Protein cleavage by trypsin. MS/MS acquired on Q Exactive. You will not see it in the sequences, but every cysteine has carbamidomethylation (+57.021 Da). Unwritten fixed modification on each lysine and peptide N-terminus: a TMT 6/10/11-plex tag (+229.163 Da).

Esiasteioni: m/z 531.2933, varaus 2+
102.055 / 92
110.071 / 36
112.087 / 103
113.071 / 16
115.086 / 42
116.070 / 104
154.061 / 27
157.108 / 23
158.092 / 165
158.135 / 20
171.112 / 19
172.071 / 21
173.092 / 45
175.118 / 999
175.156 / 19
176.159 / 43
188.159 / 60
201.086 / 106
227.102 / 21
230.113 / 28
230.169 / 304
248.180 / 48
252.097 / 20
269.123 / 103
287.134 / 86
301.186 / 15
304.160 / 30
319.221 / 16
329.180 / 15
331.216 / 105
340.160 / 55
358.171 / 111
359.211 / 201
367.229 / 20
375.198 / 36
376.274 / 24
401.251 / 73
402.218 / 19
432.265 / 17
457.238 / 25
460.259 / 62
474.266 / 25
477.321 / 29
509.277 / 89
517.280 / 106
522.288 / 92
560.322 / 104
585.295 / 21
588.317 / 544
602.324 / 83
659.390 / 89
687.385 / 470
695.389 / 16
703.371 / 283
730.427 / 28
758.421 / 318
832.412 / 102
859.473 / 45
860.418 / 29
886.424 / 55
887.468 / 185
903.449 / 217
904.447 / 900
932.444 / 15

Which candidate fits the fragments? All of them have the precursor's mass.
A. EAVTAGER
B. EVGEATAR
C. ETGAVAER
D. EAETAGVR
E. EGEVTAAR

Select C (ETGAVAER).

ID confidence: almost certain
Ion assignments:
102.055  imm(E)
112.087  imm(R-NH3)
157.108  y1-H2O
158.092  y1-NH3
171.112  internal-AV
173.092  internal-AE-CO
175.118  y1
201.086  internal-AE
230.113  internal-TGA
230.169  whole tag
287.134  y2-NH3
304.160  y2
329.180  internal-TGAV
331.216  a1
358.171  y3-NH3
359.211  b1
375.198  y3
432.265  a2
457.238  y4-NH3
460.259  b2
474.266  y4
517.280  b3
522.288  precursor-H2O++
560.322  a4
585.295  y6-NH3
588.317  b4
602.324  y6
659.390  a5
687.385  b5
703.371  y7
730.427  a6
758.421  b6
859.473  a7
887.468  b7